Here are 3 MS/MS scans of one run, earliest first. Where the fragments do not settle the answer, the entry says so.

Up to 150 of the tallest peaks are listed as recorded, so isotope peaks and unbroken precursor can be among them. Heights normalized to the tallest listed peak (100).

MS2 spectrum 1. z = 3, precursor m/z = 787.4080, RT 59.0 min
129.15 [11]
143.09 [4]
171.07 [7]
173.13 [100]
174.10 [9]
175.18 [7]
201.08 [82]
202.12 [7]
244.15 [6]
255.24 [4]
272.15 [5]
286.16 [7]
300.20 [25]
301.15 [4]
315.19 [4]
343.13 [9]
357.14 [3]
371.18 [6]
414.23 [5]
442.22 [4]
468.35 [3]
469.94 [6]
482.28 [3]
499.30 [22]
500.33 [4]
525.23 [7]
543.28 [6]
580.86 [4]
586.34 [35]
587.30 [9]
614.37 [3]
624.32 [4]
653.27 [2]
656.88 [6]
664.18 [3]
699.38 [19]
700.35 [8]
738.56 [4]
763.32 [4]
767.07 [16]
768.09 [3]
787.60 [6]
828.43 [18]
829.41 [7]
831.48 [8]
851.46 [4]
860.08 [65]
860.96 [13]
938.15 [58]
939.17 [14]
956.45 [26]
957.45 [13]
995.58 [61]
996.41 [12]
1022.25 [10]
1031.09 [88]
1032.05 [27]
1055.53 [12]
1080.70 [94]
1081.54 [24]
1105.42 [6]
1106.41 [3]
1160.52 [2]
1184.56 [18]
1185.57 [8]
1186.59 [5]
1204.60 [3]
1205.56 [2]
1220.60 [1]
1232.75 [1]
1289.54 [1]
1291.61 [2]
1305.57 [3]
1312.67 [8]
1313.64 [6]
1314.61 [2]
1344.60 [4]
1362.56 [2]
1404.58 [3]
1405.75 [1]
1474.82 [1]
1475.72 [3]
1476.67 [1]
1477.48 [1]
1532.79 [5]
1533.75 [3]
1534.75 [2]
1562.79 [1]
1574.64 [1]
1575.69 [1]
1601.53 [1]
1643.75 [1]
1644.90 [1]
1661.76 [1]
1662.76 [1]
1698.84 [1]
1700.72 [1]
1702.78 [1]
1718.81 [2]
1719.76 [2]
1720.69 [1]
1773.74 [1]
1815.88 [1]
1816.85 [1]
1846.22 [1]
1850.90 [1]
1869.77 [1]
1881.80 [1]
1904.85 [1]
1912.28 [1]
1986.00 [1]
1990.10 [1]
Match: TVVADGVGQ(+0.98)GYKEVQEISPNLR (prob. 90%)
Molecular formula: C102H166N28O36
Monoisotopic mass: 2359.2020 Da
Measured neutral mass: 2359.202 Da
Fragment matches: 499.30 is y4; 586.34 is y5; 956.45 is y8; 1055.53 is y9; 1184.56 is y10; 1312.67 is y11; 656.88 is y11^2; 1475.72 is y12; 738.56 is y12^2; 1718.81 is y15; 860.08 is y15^2; 938.15 is y17^2; 995.58 is y18^2; 1031.09 is y19^2; 1080.70 is y20^2; 201.08 is b2; 300.20 is b3; 371.18 is b4; 543.28 is b6; 1305.57 is b13; 653.27 is b13^2; 1404.58 is b14; 482.28 is y4-NH3; 1022.25 is y19-H2O^2; 624.32 is b7-H2O; 173.13 is a2; 272.15 is a3; 343.13 is a4; 614.37 is a7; 699.38 is y6 or b8; 767.07 is y13^2 or b15^2; 828.43 is y7 or b9; 831.48 is y14^2 or b16^2; 500.33 is y4 iso1; 587.30 is y5 iso1; 957.45 is y8 iso1; 1185.57 is y10 iso1; 1313.64 is y11 iso1; 1405.75 is b14 iso1; 1476.67 is y12 iso1; 1719.76 is y15 iso1

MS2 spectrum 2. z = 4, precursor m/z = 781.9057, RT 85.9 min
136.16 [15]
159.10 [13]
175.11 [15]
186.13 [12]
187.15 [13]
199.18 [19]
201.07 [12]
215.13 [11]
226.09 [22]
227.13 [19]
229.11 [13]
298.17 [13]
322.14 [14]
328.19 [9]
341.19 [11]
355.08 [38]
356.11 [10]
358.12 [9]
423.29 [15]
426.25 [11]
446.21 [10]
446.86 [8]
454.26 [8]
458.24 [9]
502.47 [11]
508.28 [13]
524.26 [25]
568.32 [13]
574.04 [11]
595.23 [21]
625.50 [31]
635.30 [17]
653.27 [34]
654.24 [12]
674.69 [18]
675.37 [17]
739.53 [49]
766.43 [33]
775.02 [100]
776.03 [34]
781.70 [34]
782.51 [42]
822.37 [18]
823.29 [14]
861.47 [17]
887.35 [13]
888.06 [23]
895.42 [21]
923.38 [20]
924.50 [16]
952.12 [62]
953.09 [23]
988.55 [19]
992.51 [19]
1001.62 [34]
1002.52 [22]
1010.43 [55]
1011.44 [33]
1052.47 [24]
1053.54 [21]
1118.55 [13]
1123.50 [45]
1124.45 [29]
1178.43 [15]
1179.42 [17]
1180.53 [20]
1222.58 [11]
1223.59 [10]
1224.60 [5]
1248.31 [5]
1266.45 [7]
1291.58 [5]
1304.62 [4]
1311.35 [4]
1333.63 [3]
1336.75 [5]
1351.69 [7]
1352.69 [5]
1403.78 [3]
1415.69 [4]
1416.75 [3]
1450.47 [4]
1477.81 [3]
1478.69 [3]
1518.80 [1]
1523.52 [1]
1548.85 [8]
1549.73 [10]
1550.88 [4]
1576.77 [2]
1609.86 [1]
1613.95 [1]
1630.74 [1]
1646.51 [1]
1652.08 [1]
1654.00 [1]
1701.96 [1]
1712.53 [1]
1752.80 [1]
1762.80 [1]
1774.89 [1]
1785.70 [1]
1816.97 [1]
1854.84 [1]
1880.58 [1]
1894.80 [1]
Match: LHK(+42.05)AHYVLMNVEAPQEVIDELETTFR (prob. 80%)
Measured neutral mass: 3123.594 Da
Fragment matches: 175.11 is y1; 322.14 is y2; 423.29 is y3; 524.26 is y4; 653.27 is y5; 766.43 is y6; 895.42 is y7; 1010.43 is y8; 1123.50 is y9; 1222.58 is y10; 1576.77 is y13; 446.21 is b7^2; 568.32 is b9^2; 625.50 is b10^2; 675.37 is b11^2; 1477.81 is b12; 739.53 is b12^2; 1548.85 is b13; 775.02 is b13^2; 887.35 is b15^2; 952.12 is b16^2; 1001.62 is b17^2; 1180.53 is b20^2; 1333.63 is y11-H2O; 1118.55 is b9-NH3; 635.30 is y5-H2O or b16^3; 992.51 is b17-H2O^2 or y8-H2O; 1052.47 is y18-NH3^2 or y18-H2O^2; 136.16 is Imm-Y; 654.24 is y5 iso1; 1011.44 is y8 iso1; 1124.45 is y9 iso1; 1223.59 is y10 iso1; 1478.69 is b12 iso1

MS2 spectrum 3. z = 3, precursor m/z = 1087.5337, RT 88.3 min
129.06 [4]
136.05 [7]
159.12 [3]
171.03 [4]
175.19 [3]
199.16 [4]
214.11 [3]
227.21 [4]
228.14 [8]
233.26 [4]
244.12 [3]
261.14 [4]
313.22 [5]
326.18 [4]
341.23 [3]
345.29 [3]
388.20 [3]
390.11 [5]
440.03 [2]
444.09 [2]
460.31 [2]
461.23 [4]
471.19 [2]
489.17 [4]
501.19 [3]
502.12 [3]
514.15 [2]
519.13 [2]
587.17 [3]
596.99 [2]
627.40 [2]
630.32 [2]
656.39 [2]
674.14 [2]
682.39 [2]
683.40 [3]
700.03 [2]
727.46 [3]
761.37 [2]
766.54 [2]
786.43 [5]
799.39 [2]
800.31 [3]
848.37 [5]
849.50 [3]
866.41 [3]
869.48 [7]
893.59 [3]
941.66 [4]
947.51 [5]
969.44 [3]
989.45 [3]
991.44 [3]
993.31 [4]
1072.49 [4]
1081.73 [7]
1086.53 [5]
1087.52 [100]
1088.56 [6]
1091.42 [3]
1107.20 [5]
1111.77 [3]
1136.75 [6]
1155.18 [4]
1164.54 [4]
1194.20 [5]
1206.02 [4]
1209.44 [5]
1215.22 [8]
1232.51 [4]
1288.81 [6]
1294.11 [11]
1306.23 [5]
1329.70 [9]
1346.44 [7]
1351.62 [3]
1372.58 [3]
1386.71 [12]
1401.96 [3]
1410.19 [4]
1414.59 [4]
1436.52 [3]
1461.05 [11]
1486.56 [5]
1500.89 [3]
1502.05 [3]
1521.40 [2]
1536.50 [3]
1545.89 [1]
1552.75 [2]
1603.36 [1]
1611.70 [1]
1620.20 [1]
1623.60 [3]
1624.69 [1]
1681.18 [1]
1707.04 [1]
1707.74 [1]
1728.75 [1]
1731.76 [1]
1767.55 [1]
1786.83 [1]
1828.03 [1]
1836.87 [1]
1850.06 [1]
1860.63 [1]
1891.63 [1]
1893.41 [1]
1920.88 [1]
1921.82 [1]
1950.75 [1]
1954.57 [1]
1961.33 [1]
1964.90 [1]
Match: VAGITQDFTDGTTTNTGRGLDVAISQN(+0.98)GFFR (prob. 70%) or VAGITQDFTDGTTTN(+0.98)TGRGLDVAISQNGFFR (prob. 20%) or VAGITQDFTDGTTTNTGRGLDVAISQ(+0.98)NGFFR (prob. 5%)
These differ only in where the modification sits.
Measured neutral mass: 3259.579 Da
Fragment matches for the first candidate: 175.19 is y1; 969.44 is y8; 1107.20 is y21^2; 1164.54 is y22^2; 1215.22 is y23^2; 1288.81 is y24^2; 1346.44 is y25^2; 1410.19 is y26^2; 1461.05 is y27^2; 1545.89 is y29^2; 171.03 is b2; 228.14 is b3; 341.23 is b4; 1623.60 is b16; 1836.87 is b18; 947.51 is b19^2; 1194.20 is b24-H2O^2; 1081.73 is prec-H2O^3; 1624.69 is b16 iso1

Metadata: The protein sample was treated with trypsin for digestion. Instrument used: Orbitrap Fusion. Fragmentation used: HCD. MS2 resolution: low (0.5 m/z tolerance).